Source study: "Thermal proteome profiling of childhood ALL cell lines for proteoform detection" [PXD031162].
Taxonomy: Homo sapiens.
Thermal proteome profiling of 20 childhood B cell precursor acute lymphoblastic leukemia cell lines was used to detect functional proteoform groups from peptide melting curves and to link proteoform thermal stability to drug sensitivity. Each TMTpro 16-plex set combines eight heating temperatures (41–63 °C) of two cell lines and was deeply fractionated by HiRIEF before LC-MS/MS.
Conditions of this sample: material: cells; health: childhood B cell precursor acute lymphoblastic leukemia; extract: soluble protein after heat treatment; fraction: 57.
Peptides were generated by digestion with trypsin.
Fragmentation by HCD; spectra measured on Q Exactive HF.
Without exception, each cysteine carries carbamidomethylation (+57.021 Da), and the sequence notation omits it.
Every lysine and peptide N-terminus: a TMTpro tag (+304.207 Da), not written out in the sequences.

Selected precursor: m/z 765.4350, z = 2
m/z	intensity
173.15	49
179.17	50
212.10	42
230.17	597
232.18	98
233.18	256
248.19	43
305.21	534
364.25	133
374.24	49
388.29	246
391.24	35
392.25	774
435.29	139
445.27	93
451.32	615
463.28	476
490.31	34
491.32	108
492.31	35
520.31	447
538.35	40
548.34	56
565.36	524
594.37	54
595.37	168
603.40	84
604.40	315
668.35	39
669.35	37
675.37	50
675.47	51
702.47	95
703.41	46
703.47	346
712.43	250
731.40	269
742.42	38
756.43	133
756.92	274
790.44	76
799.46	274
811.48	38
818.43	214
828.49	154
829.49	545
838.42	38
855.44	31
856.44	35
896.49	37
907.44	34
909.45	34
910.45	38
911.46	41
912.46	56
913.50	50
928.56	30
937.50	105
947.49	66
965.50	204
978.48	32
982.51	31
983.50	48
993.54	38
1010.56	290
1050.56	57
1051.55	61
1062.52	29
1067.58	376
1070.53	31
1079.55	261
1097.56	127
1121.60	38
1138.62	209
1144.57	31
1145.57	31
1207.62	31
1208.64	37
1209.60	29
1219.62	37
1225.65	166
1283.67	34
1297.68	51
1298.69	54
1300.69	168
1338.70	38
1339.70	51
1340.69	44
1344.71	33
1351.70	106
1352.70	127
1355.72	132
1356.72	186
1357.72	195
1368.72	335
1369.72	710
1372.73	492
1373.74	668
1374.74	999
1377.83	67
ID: SAGPNSFNK
Confidence: 0.99
Modified residues: only the fixed ones
Chemical formula: C55[13C]14H110N14[15N]4O20
Monoisotopic mass: 1528.8495 Da
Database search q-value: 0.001
Protein: PEST proteolytic signal-containing nuclear protein (PCNP, Q8WW12)
Organism: Homo sapiens
Precursor neutral mass: 1528.855 Da
Order taken from the database: P4-N5
Explained peaks: 451.32 -> y1, 565.36 -> y2, 712.43 -> y3, 799.46 -> y4, 1010.56 -> y6, 1067.58 -> y7, 1138.62 -> y8, 392.25 -> b1, 463.28 -> b2, 520.31 -> b3, 731.40 -> b5, 818.43 -> b6, 965.50 -> b7, 1079.55 -> b8, 548.34 -> y2-NH3, 896.49 -> y5-NH3, 993.54 -> y6-NH3, 1050.56 -> y7-NH3, 1121.60 -> y8-NH3, 445.27 -> b2-H2O, 947.49 -> b7-H2O, 1062.52 -> b8-NH3, 364.25 -> a1, 435.29 -> a2, 492.31 -> a3, 703.41 -> a5, 790.44 -> a6, 937.50 -> a7, 1051.55 -> a8, 756.43 -> precursor-H2O++, 756.92 -> precursor-NH3++, 305.21 -> whole tag